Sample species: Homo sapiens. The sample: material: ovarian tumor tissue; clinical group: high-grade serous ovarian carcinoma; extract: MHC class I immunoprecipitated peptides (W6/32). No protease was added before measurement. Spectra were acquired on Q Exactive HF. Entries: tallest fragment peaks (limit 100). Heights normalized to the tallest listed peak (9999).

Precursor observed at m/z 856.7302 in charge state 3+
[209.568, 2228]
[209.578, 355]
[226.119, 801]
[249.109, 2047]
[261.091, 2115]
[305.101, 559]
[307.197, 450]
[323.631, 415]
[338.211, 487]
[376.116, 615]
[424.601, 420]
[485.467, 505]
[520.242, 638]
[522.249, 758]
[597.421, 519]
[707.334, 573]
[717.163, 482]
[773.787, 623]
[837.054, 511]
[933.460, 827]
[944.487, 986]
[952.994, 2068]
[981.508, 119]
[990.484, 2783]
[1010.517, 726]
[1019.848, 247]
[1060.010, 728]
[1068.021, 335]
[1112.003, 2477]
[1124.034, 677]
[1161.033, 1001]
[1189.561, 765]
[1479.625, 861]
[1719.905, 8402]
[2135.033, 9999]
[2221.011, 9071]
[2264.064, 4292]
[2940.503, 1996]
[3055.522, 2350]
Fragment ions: y2 +TE at 249.109, y8 at 933.460, y9 +G at 990.484, y15 at 1719.905, y17++ +GQ at 952.994, y18++ +D at 1010.517, y19 +D at 2135.033, y19++ at 1068.021, y20 +E at 2264.064, b2 +(ac)-MM at 305.101, b12 at 1479.625, b19 at 2221.011, y17-NH3++ at 944.487, y20-NH3++ at 1124.034, y21-NH3++ at 1189.561, int QP at 226.119, int ME at 261.091, int MED at 376.116
Peptide call: (ac)-MMEDDGQPRTLYVGNLSRDVTE
Estimated confidence: 90%
Calculated mass: 2567.1632 Da; Precursor mass error: +2.2 ppm; Bond coverage: 10 of 21; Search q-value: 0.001